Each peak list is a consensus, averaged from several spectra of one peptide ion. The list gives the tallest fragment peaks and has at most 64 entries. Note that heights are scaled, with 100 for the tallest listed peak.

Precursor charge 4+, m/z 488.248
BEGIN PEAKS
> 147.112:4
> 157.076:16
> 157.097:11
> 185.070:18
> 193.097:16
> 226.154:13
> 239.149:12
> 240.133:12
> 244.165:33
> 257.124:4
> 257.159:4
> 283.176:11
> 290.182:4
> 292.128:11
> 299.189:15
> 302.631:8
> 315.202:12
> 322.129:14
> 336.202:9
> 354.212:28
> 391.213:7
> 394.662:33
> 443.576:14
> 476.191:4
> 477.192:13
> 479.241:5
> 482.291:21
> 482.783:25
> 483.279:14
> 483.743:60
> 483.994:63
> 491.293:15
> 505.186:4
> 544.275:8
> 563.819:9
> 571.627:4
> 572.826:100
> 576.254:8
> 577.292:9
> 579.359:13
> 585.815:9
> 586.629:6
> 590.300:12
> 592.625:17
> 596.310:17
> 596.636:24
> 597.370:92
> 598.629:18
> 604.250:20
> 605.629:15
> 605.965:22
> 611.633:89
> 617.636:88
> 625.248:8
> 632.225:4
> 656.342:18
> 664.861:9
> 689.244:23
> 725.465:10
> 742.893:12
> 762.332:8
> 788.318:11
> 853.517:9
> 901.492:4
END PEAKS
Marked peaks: y1 +K = 147.112 | y2 +P = 244.165 | y3 +A = 315.202 | y6 +PGK = 597.370 | y6(2+) = 299.189 | y7 +K = 725.465 | y8 +Q = 853.517 | y9(2+) +Q = 491.293 | y10(2+) +Y = 572.826 | y13(3+) +M[Oxidation]HW[Oxidation] = 544.275 | y14(3+) +Y = 598.629 | y15(3+) +G = 617.636 | b2 +VG = 157.097 | b5 +YM[Oxidation]H = 604.250 | b5(2+) = 302.631 | y2-H2O = 226.154 | y9-NH3(2+) = 482.783 | b6-H2O = 788.318 | b6-H2O(2+) = 394.662 | b7-H2O(2+) = 476.191 | a5 = 576.254 | parent-H2O(4+) = 483.743 | parent-NH3(4+) = 483.994 | QQ internal = 257.124 | QK internal = 257.159 | KPG internal = 283.176 | YQ internal = 292.128 | QKP internal = 354.212 | GYM[Oxidation]H internal = 505.186 | y9-NH3(2+) iso1 = 483.279
Call: VGYM[Oxidation]HW[Oxidation]YQQKPGKAPK (favoured, 75%); alternatively VGYMH[Oxidation]W[Oxidation]YQQKPGKAPK (outside chance, 20%)

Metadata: Acquired with HCD fragmentation.